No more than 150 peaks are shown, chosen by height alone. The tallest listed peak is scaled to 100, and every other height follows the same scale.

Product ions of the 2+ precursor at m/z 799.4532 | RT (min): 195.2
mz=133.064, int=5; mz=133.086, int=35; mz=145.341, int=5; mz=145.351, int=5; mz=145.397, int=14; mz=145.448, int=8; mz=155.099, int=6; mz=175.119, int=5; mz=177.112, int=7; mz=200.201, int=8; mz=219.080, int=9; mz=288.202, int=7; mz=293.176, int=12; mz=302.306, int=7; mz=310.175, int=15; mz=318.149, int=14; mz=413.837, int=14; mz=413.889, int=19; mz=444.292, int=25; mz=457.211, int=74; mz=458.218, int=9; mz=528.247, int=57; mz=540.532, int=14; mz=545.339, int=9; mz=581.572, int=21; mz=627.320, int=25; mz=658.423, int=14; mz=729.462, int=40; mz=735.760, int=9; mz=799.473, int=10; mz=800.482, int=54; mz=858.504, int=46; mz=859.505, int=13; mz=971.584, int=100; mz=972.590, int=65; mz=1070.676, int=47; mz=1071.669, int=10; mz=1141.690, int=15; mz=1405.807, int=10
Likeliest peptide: [Gln->pyro-Glu]-QVVM[Oxidation]AVLEALTGVLR (confident, 99%)
Error: +0.6 ppm; Explained intensity: 63%; Cleavages seen: 11 of 14; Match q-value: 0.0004; Residues whose order the peaks leave open: Q1-V3, G12-V13
Fragment matches: 971.584 is y(9); 457.211 is b(4); 972.590 is y(9) isotope; 528.247 is b(5); 858.504 is y(8); 729.462 is y(7); 444.292 is y(4); 627.320 is b(6); 1141.690 is y(11); 310.175 is b(3); 318.149 is internal-VM[Oxidation]A; 658.423 is y(6); 859.505 is y(8) isotope; 219.080 is internal-M[Oxidation]A; 545.339 is y(5); 458.218 is b(4) isotope; 288.202 is y(2); 175.119 is y(1)

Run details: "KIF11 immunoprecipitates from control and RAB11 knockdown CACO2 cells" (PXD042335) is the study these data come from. Taxonomy: Homo sapiens. Conditions of this sample: strain: Caco2; material: cell lysate immunoprecipitate; genotype: control; treatment: anti-KIF11 immunoprecipitation. Proteolysis: trypsin. Acquired on Q Exactive HF with HCD.